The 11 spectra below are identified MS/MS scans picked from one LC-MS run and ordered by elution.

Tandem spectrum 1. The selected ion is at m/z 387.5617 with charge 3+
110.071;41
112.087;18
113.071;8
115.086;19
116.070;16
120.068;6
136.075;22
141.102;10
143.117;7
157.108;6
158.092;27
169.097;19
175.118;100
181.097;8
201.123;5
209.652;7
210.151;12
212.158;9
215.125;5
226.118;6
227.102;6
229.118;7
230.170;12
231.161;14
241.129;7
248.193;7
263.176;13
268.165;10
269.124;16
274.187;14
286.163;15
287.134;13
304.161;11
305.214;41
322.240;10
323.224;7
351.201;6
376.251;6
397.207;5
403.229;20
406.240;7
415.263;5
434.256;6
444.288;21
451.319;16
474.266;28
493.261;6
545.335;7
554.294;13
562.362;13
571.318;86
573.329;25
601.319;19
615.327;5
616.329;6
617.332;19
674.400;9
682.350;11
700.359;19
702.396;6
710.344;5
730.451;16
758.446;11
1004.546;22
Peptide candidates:
1. [+304.2071]-REPAVER (0.99)
Interpreted peaks: immonium R-NH3 112.087, int. PA-CO 141.102, y1-H2O 157.108, y1-NH3 158.092, int. PA 169.097, y1 175.118, int. VE-CO 201.123, int. EP 227.102, int. VE 229.118, b1++ 231.161, int. PAV 268.165, y5++ 286.163, y2-NH3 287.134, y2 304.161, cleaved tag 305.214, int. EPAV 397.207, y3 403.229, y4 474.266, y5-NH3 554.294, a2 562.362, y5 571.318, b2-NH3 573.329, y6-H2O 682.350, y6 700.359, a4 730.451, b4 758.446

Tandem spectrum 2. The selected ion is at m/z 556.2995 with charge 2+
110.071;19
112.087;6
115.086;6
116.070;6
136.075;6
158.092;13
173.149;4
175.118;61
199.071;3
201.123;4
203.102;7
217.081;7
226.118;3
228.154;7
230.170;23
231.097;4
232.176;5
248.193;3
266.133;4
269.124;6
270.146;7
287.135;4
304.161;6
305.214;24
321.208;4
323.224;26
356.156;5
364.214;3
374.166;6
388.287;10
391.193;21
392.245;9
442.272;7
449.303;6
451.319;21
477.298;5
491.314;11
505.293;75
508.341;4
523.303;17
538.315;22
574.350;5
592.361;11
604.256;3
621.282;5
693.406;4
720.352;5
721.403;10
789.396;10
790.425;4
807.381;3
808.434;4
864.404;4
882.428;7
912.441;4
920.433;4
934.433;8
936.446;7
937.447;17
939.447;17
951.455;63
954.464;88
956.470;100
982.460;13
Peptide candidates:
1. [+304.2071]-SVTESER (0.99)
Interpreted peaks: immonium R-NH3 112.087, y1-NH3 158.092, y1 175.118, y2-NH3 287.135, y2 304.161, cleaved tag 305.214, y3-NH3 374.166, y3 391.193, b1 392.245, b2 491.314, b3-H2O 574.350, b3 592.361, y5-NH3 604.256, y5 621.282, a4 693.406, y6 720.352, b4 721.403, b5-H2O 790.425, b5 808.434

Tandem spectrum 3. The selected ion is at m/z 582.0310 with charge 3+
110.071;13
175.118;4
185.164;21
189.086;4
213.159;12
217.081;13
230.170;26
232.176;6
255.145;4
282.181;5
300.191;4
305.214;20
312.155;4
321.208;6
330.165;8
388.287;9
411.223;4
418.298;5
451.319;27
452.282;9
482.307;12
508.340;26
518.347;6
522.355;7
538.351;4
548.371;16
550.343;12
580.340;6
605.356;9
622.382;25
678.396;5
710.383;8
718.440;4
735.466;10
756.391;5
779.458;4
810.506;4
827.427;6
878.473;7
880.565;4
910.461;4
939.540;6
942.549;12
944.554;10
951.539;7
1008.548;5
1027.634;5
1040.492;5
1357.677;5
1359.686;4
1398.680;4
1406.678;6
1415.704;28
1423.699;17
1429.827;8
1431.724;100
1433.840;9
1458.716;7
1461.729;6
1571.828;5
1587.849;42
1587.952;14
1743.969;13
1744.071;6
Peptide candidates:
1. [+304.2071]-LK[+304.2071]DQEAK[+304.2071] (0.90)
Interpreted peaks: cleaved tag 305.214, b1 418.298, y1 451.319, y2 522.355, b4-H2O++ 538.351, y4 779.458, precursor 1744.071

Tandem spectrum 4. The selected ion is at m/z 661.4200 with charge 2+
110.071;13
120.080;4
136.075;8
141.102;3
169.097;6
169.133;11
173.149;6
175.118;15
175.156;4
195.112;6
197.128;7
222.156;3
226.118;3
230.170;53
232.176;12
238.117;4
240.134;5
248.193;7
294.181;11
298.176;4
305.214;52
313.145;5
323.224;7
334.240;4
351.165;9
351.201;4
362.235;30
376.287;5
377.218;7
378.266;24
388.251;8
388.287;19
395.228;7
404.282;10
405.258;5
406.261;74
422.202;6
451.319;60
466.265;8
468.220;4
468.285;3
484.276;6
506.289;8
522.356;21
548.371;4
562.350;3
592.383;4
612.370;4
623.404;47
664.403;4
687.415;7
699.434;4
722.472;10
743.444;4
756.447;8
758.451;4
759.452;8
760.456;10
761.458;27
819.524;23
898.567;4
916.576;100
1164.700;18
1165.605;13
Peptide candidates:
1. [+304.2071]-TPPVTAK[+304.2071] (0.99)
Interpreted peaks: int. PV-CO 169.133, int. PP 195.112, int. PV 197.128, int. PPV 294.181, int. PVT 298.176, cleaved tag 305.214, a1 378.266, int. PPVT 395.228, b1 406.261, y1 451.319, int. PPVTA 466.265, y2 522.356, y3 623.404, b4 699.434, y4 722.472, y5 819.524, y6-H2O 898.567, y6 916.576

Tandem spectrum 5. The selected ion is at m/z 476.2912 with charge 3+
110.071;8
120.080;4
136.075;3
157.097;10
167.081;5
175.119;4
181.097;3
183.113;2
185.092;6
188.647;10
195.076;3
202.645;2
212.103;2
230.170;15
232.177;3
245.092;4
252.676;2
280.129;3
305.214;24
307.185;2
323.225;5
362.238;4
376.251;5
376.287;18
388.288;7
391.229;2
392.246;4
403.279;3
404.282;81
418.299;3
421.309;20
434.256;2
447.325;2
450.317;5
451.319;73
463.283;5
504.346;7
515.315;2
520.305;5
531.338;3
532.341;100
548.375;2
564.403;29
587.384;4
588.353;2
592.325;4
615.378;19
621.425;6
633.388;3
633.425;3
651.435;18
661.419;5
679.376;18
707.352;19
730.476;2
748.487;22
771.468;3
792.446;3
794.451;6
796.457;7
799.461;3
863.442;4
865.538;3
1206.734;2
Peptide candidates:
1. [+304.2071]-VQM[+15.9949]PSLK[+304.2071] (0.99)
Interpreted peaks: int. PS-CO 157.097, int. PS-H2O 167.081, int. PS 185.092, cleaved tag 305.214, a1 376.287, b1 404.282, y1 451.319, a2 504.346, b2-NH3 515.315, b2 532.341, y2 564.403, b3-CH4SO 615.378, y3-H2O 633.425, y3 651.435, b3 679.376, y4-H2O 730.476, y4 748.487, b5-CH4SO 799.461

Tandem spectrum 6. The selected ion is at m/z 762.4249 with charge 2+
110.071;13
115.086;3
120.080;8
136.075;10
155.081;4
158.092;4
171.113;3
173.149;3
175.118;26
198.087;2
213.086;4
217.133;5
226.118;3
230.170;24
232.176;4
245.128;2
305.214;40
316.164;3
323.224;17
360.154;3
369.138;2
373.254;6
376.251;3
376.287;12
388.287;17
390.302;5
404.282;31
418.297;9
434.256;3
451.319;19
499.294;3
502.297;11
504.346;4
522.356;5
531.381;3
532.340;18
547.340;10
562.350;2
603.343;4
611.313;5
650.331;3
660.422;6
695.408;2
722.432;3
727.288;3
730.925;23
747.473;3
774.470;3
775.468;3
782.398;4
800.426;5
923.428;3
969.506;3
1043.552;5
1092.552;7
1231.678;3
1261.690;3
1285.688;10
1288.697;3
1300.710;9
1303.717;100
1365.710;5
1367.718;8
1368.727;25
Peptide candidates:
1. [+304.2071]-LLENM[+15.9949]TEVVR (0.90)
Interpreted peaks: y1-NH3 158.092, y1 175.118, cleaved tag 305.214, y3 373.254, a1 390.302, b1 418.297, y4 502.297, b2 531.381, y5 603.343, b3 660.422, b4 774.470, y7-CH4SO 800.426

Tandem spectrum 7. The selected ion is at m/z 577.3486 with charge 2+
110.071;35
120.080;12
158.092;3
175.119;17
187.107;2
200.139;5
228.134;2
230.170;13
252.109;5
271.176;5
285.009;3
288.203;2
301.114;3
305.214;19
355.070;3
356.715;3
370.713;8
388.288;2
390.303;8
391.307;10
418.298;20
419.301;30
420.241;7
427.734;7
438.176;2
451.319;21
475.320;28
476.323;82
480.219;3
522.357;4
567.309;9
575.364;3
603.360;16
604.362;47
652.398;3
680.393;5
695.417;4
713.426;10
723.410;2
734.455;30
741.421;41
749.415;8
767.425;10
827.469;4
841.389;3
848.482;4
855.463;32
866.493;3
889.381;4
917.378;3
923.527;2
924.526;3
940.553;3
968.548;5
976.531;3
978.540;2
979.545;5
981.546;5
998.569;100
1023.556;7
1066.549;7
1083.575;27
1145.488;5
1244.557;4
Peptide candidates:
1. [+304.2071]-DFISVLR (0.99)
Interpreted peaks: immonium F 120.080, y1-NH3 158.092, y1 175.119, y2-NH3 271.176, y2 288.203, cleaved tag 305.214, b1 420.241, b2 567.309, a3 652.398, b3 680.393, y6 734.455, b4-H2O 749.415, b4 767.425, b5-H2O 848.482, b5 866.493

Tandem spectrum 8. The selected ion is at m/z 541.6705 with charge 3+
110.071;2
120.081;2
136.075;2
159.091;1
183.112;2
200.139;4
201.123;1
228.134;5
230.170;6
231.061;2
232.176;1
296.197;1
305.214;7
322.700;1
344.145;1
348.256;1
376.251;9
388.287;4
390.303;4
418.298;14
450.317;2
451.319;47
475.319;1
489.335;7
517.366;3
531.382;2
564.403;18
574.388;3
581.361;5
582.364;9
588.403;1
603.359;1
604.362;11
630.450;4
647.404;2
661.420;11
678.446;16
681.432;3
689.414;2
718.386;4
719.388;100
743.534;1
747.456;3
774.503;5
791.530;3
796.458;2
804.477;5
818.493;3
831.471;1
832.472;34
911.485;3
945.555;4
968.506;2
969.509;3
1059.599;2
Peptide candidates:
1. [+304.2071]-ALDDILNLK[+304.2071] (0.99)
Interpreted peaks: int. LN-CO 200.139, int. LN 228.134, int. DD 231.061, cleaved tag 305.214, int. LDD 344.145, a1 348.256, b1 376.251, y1 451.319, b2 489.335, y2 564.403, b3 604.362, y3-NH3 661.420, y3 678.446, b4 719.388, y4-NH3 774.503, y4 791.530, a5 804.477, b5 832.472, b6 945.555, b7 1059.599

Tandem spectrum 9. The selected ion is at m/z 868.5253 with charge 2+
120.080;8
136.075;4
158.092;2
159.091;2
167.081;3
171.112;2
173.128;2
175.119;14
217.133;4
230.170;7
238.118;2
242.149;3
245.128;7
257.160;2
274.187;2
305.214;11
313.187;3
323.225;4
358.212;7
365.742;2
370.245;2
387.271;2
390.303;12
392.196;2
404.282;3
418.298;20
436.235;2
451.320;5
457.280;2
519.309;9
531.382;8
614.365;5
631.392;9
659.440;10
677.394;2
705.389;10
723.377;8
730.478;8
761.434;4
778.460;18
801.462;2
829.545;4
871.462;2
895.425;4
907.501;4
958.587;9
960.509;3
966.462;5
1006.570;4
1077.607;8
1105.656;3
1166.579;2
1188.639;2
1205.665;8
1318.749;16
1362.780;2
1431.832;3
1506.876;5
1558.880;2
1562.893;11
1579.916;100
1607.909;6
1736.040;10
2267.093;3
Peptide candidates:
1. [+304.2071]-ILQAVEFPFLVR (0.99)
Interpreted peaks: immonium F 120.080, y1-NH3 158.092, int. AV 171.112, y1 175.119, int. FP-CO 217.133, int. LQ 242.149, int. FP 245.128, y2-NH3 257.160, y2 274.187, cleaved tag 305.214, int. LQA 313.187, int. PFL 358.212, y3-NH3 370.245, y3 387.271, a1 390.303, int. FPF 392.196, b1 418.298, int. PFLV 457.280, b2 531.382, y5-NH3 614.365, y5 631.392, b3 659.440, b4 730.478, y6-NH3 761.434, y6 778.460, b5 829.545, y7 907.501, b6 958.587, y8 1006.570, y9 1077.607, b7 1105.656, y10-NH3 1188.639, y10 1205.665, y11 1318.749, precursor 1736.040

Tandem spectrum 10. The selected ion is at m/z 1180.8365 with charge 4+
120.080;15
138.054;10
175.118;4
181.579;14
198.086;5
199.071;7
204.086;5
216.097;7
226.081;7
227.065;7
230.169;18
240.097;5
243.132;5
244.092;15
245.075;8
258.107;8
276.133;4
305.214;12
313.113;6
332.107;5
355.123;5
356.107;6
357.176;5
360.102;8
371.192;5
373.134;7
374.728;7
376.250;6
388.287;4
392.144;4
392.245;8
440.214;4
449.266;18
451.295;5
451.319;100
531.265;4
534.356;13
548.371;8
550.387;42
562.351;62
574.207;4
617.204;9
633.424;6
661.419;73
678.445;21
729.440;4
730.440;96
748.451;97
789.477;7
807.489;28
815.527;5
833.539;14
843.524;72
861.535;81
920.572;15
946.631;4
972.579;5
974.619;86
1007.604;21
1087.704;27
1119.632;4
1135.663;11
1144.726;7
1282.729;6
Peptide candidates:
1. [+304.2071]-SGLVSIIIGAEDEDFENELEANSEDQNSQFQSLEQVK[+304.2071] (0.90)
Interpreted peaks: immonium F 120.080, int. SQ-H2O 198.086, int. SQ 216.097, int. EN-H2O 226.081, int. ED-H2O 227.065, int. EQ-H2O 240.097, int. EL 243.132, int. EN 244.092, int. ED 245.075, int. EQ 258.107, int. QF 276.133, cleaved tag 305.214, int. SED 332.107, int. ENE-H2O 355.123, int. NEL 357.176, int. DED 360.102, int. LEQ 371.192, int. ENE 373.134, int. EDF 392.144, b1 392.245, b2 449.266, y1 451.319, a3 534.356, y2 550.387, b3 562.351, a4 633.424, b4 661.419, y3 678.445, b5-H2O 730.440, b5 748.451, y4-H2O 789.477, y4 807.489, a6 833.539, b6-H2O 843.524, b6 861.535, y5 920.572, b7 974.619, y6 1007.604, b8 1087.704, y7 1135.663, b9 1144.726, y8 1282.729

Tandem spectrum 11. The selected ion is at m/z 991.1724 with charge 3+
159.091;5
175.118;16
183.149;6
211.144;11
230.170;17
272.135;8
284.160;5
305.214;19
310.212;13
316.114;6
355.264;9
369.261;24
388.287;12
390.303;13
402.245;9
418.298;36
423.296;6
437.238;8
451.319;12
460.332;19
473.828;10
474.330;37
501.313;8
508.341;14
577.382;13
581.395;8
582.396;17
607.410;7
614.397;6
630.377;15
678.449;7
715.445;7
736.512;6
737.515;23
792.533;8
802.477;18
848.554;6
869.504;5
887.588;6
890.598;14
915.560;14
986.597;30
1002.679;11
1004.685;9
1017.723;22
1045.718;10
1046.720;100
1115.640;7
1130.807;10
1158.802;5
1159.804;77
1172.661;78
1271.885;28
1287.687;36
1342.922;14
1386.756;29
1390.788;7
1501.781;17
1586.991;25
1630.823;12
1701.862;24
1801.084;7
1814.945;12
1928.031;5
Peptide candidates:
1. [+304.2071]-IPDWC[+57.0215]SLNNPPLEMMFDVGK[+304.2071] (0.90)
Interpreted peaks: immonium W 159.091, cleaved tag 305.214, a1 390.303, b1 418.298, y1 451.319, y2 508.341, y3 607.410, b3 630.377, y5 869.504
Probable second peptide in the scan: [+304.2071]-K[+304.2071]PLVIIAEDVDGEALSTLVLNR (3+), giving y1 175.118, y3 402.245, y4 501.313, y5 614.397, y6 715.445, y7 802.477, y8 915.560, y9 986.597, b4 1046.720, y10 1115.640, b5 1159.804, y11 1172.661, y12 1287.687, y13 1386.756, y14 1501.781, y15 1630.823, y16 1701.862, y17 1814.945, y18 1928.031

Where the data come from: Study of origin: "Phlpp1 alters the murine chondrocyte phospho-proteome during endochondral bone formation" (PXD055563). Derived from Mus musculus. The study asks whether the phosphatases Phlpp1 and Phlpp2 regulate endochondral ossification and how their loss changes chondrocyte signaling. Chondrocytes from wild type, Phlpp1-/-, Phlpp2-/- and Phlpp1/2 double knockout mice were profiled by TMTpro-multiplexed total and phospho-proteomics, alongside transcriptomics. Conditions of this sample: material: chondrocytes; extract: total protein (unenriched); fraction: 12. The proteins underwent trypsin digestion. Mass spectrometer used: Orbitrap Fusion Lumos.